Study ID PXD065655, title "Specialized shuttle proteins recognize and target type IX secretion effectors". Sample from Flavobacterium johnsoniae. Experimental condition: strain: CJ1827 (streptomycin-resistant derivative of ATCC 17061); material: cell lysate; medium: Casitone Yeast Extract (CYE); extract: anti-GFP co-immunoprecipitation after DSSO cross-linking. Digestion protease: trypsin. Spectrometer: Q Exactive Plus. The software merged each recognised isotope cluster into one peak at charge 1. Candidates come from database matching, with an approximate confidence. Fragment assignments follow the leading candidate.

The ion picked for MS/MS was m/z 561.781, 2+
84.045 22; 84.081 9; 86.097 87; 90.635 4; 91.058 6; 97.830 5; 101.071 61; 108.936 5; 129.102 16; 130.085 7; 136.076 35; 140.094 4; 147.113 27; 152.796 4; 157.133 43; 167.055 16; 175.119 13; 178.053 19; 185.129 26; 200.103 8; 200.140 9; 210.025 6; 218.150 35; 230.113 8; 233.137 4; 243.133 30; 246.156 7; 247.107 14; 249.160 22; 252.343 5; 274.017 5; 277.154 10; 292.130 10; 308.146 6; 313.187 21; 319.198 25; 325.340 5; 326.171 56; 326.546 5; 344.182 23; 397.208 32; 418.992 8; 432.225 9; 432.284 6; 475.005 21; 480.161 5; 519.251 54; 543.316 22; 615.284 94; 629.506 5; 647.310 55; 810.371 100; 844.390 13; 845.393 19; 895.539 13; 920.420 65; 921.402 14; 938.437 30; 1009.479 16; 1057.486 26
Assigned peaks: 175.119 (y1) | 246.156 (y2) | 432.225 (y3) | 519.251 (y4) | 647.310 (y5) | 810.371 (y6) | 938.437 (y7) | 1009.479 (y8) | 185.129 (b2) | 313.187 (b3) | 920.420 (y7-H2O) | 921.402 (y7-NH3) | 157.133 (a2) | 200.103 (int AQ) | 292.130 (int QY) | 84.045 (immonium Q-NH3) | 86.097 (immonium L/I) | 101.071 (immonium Q) | 136.076 (immonium Y)
Likeliest peptide: LAQYQSE(+57.02)AR, 90%
Modified residues: carbamidomethylation on E7 | Formula: C47H75N15O17 | Intensity explained: 51% | Cleavages seen: 8 of 8 | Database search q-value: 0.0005 | Protein match: DUF541 domain-containing protein (SAMN05444388_11433, A0A1M6XYU0) | Protein's organism: Flavobacterium johnsoniae | Precursor neutral mass: 1121.547 Da | Order not fixed by the main ion series: none